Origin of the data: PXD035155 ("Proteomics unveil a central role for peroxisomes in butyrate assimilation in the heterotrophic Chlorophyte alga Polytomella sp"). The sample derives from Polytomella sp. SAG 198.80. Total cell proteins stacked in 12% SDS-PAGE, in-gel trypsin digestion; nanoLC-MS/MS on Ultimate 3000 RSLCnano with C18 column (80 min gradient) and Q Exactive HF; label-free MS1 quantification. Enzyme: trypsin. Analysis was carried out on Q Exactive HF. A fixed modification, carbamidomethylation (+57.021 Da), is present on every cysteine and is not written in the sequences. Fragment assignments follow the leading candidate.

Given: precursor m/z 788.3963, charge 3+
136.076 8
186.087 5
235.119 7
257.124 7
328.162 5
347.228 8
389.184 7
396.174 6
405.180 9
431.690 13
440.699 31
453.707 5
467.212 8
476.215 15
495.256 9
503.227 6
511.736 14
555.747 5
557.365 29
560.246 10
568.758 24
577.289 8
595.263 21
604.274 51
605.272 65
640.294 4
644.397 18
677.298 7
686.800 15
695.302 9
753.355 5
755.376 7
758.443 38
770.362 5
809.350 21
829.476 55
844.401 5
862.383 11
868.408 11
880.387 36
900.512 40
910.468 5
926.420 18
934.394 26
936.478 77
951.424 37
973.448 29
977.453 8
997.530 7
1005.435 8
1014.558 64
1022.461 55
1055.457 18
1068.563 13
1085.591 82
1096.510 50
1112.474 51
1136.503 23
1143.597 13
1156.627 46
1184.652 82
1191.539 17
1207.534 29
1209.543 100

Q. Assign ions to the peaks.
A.
347.228: y3 +TVK
557.365: y5 +PI
644.397: y6 +S
758.443: y7 +N
829.476: y8 +A
900.512: y9 +A
1014.558: y10 +N
1085.591: y11 +A
1156.627: y12 +A
235.119: b2 +PH
695.302: b7
809.350: b8 +N
405.180: b8^2
880.387: b9 +A
440.699: b9^2
951.424: b10 +A
476.215: b10^2
1022.461: b11 +A
511.736: b11^2
1136.503: b12 +N
568.758: b12^2
1207.534: b13 +A
604.274: b13^2
997.530: y10-NH3
1068.563: y11-NH3
677.298: b7-H2O
396.174: b8-H2O^2
862.383: b9-H2O
431.690: b9-H2O^2
934.394: b10-NH3
467.212: b10-H2O^2
1005.435: b11-NH3
503.227: b11-NH3^2
560.246: b12-NH3^2
595.263: b13-H2O^2
186.087: int. NA
257.124: int. NAA
328.162: int. NAAA

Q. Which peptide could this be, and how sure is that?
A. PHSASNTNAAANAAANAANSPITVK, probability 98%

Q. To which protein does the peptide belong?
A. PB1 domain-containing protein (PPAR00522_LOCUS13407, A0A7S0V5M7, Polytomella parva), residues 168 to 192.

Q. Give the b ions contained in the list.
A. b2, b7, b8, b9, b10, b11, b12 and b13.

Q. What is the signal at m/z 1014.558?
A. At m/z 1014.558 the ion is y10, which denotes the last 10 residues (NAANSPITVK), charge 1+.